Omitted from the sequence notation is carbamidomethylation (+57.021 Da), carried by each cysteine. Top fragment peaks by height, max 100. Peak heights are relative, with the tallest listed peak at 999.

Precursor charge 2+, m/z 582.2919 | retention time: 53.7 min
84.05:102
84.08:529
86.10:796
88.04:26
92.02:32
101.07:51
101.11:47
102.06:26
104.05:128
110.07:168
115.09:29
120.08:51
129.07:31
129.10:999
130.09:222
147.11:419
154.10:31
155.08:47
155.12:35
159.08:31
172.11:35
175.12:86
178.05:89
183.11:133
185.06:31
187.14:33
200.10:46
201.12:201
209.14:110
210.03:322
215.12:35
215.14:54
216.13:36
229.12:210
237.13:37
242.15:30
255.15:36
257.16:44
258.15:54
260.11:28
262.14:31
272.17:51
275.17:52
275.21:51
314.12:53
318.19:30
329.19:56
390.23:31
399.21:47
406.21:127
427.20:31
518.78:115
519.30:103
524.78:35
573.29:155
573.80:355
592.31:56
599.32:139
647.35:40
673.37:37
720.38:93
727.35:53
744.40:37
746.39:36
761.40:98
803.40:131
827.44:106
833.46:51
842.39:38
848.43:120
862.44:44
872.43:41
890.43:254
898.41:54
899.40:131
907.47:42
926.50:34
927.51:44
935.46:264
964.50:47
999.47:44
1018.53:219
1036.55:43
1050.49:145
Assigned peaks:
84.05	imm. Q-NH3
84.08	imm. K-NH3
86.10	imm. L/I
88.04	imm. D
101.07	imm. Q
101.11	imm. K
104.05	imm. M
129.10	y1-H2O
130.09	y1-NH3
147.11	y1
201.12	a2
229.12	b2
257.16	y2-H2O
258.15	y2-NH3
275.17	y2
406.21	y3
519.30	y4
573.29	precursor-H2O++
647.35	y5
761.40	y6
848.43	y7
935.46	y8
1050.49	y9
Peptide matches: {"LDSSNQLMQK": "99%"}
Formula: C47H82N14O18S
Mass error: +3.5 ppm
Bond coverage: 9 of 9
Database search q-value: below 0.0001
Protein match: Adipokinetic hormone receptor, isoform C (AkhR, Q7KTL9)
Residues: 346-355
Species: Drosophila melanogaster
Observed mass: 1162.569 Da

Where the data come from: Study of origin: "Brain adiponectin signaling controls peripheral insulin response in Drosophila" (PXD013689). organism=Drosophila melanogaster. Co-immunoprecipitation mass spectrometry was used to find endogenous interactors of the Drosophila adiponectin receptor (AdipoR). Myc-tagged AdipoR was pulled down with anti-Myc beads from larvae that express it ubiquitously. Wild-type larvae and larvae expressing an unrelated Myc-tagged seven-pass membrane protein (Smo-myc) served as negative controls, and co-expression with human adiponectin served as a positive control, each in triplicate. Anti-Myc µMACS immunoprecipitation from whole larval lysate, SDS elution, trypsin digestion, nanoLC-MS/MS on EASY-nLC 1000 with Q Exactive Plus; Mascot/Proline identification, spectral-count quantification with an edgeR negative-binomial test. Experimental condition: material: whole larvae lysate; extract: anti-Myc immunoprecipitation. Proteins were subjected to digestion with trypsin.